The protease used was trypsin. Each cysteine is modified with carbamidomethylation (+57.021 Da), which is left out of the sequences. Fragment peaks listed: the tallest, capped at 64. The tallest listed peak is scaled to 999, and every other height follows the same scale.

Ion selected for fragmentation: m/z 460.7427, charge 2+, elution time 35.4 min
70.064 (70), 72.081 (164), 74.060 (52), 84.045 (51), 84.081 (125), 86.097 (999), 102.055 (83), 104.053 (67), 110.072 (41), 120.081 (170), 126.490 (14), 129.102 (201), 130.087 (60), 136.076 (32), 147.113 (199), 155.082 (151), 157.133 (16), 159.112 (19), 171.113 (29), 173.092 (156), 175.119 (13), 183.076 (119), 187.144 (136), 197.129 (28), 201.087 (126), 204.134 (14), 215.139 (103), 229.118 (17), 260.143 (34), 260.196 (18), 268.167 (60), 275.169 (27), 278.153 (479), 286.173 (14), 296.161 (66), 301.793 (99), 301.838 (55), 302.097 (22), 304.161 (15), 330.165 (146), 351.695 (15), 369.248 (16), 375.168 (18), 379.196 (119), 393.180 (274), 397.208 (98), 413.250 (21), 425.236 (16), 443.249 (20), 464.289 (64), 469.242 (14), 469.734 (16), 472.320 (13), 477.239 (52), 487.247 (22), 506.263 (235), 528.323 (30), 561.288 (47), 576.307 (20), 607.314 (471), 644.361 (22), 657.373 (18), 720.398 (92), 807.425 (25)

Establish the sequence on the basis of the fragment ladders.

In neutral form, the 2+ precursor at m/z 460.7427 has a mass of 919.471 Da.

y ions in order from the C-terminus, measured from water plus a proton (19.018):
y1 147.113: +128.095 = K
y2 278.153: +131.040 = M
y3 393.180: +115.027 = D
y4 506.263: +113.083 = L/I
y5 607.314: +101.051 = T
y6 720.398: +113.084 = L/I
Step from the last y ion to MH+: 200.08 = possibly A + E

Result: <gap 200.08>LTLDMK, incomplete where a mass is shown. Mass does not tell L from I, so L stands for either.

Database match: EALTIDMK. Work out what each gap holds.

EA accounts for the 200.08 gap (calc. 200.080).
Whole peptide: calculated 919.468 Da, measured 919.471.

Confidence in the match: 99%
Assigned peaks: [(147.113, "y1"), (278.153, "y2"), (393.180, "y3"), (506.263, "y4"), (607.314, "y5"), (304.161, "y5++"), (720.398, "y6"), (201.087, "b2"), (129.102, "y1-H2O"), (130.087, "y1-NH3"), (260.143, "y2-H2O"), (375.168, "y3-H2O"), (351.695, "y6-H2O++"), (183.076, "b2-H2O"), (296.161, "b3-H2O"), (397.208, "b4-H2O"), (102.055, "a1"), (173.092, "a2"), (286.173, "a3"), (187.144, "internal LT-CO"), (197.129, "internal LT-H2O"), (215.139, "internal LT"), (229.118, "internal ID"), (330.165, "internal TID"), (443.249, "internal LTID"), (74.060, "T immonium"), (84.045, "E-H2O immonium"), (84.081, "K-NH3 immonium"), (86.097, "L/I immonium"), (104.053, "M immonium")]